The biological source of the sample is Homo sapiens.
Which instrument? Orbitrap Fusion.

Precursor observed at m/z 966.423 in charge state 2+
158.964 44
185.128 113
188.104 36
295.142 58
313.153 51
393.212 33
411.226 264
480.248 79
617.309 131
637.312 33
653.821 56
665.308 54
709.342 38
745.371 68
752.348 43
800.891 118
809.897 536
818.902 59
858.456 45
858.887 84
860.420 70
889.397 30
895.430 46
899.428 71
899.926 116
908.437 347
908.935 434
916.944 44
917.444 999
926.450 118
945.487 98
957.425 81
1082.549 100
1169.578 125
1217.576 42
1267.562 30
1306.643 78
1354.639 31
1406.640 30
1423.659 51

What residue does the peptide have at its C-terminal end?
R, arginine.

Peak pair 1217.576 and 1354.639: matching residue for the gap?
Between the peaks lies a gap of 137.063, matching histidine (H), for which the residue mass is 137.059.

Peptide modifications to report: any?
Yes. Modification list: phosphorylation on S13 and a heavy SILAC label on R16.

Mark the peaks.
* 917.444 = p-H3PO4++
* 809.897 = y14-H3PO4++
* 411.226 = y3
* 617.309 = y5-H3PO4
* 1169.578 = y10-H3PO4
* 185.128 = y1
* 1082.549 = y9-H3PO4
* 945.487 = y8-H3PO4
* 858.887 = y14++
* 957.425 = p-H2O++
* 480.248 = y4-H3PO4
* 1306.643 = y11-H3PO4
* 860.420 = y15-H3PO4++
* 745.371 = y6-H3PO4
* 295.142 = b3-H2O
* 653.821 = y11-H3PO4++
* 665.308 = b6
* 313.153 = b3
* 1423.659 = b13-H3PO4
* 858.456 = y7-H3PO4
* 752.348 = b7
* 1217.576 = b11
* 188.104 = a2
* 637.312 = a6
* 393.212 = y3-H2O
* 1354.639 = b12
* 1267.562 = y10
* 889.397 = b8

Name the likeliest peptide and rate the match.
NTPSQHSHSIQHS[+79.9663]PER[+10.0083]
Confidence: secure, 99%
Not ruled out: -

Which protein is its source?
Bcl-2-associated transcription factor 1 (BCLAF1, Q9NYF8), residues 256 to 271.